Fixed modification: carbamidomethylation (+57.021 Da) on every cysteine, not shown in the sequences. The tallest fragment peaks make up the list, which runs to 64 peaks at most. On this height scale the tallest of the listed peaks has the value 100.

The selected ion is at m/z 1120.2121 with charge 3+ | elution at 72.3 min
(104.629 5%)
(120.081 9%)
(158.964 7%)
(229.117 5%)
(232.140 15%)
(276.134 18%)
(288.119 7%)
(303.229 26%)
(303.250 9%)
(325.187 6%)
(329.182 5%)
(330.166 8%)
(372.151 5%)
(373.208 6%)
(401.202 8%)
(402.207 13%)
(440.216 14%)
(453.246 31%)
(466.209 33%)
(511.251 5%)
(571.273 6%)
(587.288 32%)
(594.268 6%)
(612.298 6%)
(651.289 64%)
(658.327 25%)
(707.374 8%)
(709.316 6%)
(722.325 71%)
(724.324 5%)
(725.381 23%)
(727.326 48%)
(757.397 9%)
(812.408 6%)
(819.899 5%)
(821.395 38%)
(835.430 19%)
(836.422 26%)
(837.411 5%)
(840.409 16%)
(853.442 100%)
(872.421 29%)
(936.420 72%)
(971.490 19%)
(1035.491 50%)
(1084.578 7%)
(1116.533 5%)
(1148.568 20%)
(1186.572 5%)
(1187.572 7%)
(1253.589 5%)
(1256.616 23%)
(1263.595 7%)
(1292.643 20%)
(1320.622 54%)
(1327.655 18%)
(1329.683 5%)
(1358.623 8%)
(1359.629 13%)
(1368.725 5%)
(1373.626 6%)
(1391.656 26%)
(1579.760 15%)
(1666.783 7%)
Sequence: LTDAPNLQPGDAVTADIFQAGDLVDVAGQSM(ox)GR, firm
PTMs: oxidation on M31 | Formula: C142H228N40O52S | Explained intensity: 83% | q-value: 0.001 | Protein match: Large ribosomal subunit protein uL3 (rplC, P73320) | Precursor neutral mass: 3357.614 Da
Identified fragments: 853.442 is b8+ | 936.420 is y9+ | 722.325 is y7+ | 651.289 is y6+ | 1320.622 is y13+ | 1035.491 is y10+ | 821.395 is y8+ | 466.209 is y4+ | 587.288 is y6-CH4SO+ | 453.246 is int PNLQ | 872.421 is y9-CH4SO+ | 836.422 is b8-NH3+ | 1391.656 is y14+ | 658.327 is y7-CH4SO+ | 725.381 is b7+ | 1256.616 is y13-CH4SO+ | 1292.643 is b13+ | 1148.568 is y11+ | 835.430 is b8-H2O+ | 971.490 is y10-CH4SO+ | 276.134 is int FQ | 1327.655 is y14-CH4SO+ | 232.140 is y2+ | 1579.760 is b16+ | 440.216 is int PGDAV | 402.207 is y4-CH4SO+ | 120.081 is Imm-F | 757.397 is y8-CH4SO+ | 330.166 is b3+ | 401.202 is b4+ | 707.374 is b7-H2O+ | 288.119 is int TDA | 1666.783 is y16+ | 1084.578 is y11-CH4SO+ | 1263.595 is y12+ | 373.208 is a4+ | 325.187 is int PNL | 612.298 is b6+ | 594.268 is y5+ | 1253.589 is y25++ | 229.117 is int DI | 372.151 is int QAGD

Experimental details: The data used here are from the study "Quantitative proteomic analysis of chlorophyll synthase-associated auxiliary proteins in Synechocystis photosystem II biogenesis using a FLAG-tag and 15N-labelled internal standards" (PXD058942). Organism: Synechocystis sp. PCC 6803. Sample details: strain: FLAG-ChlG/ΔchlG/ΔhliC; genotype: FLAG-tagged ChlG, chlG deletion, hliC knockout; material: thylakoid membranes; treatment: high light (300 µmol photons m-2 s-1); time: 2 h high light; medium: BG11; extract: anti-FLAG pulldown of FLAG-ChlG complexes. Enzymatic digestion was performed using trypsin. Mass spectrometer: Q Exactive HF.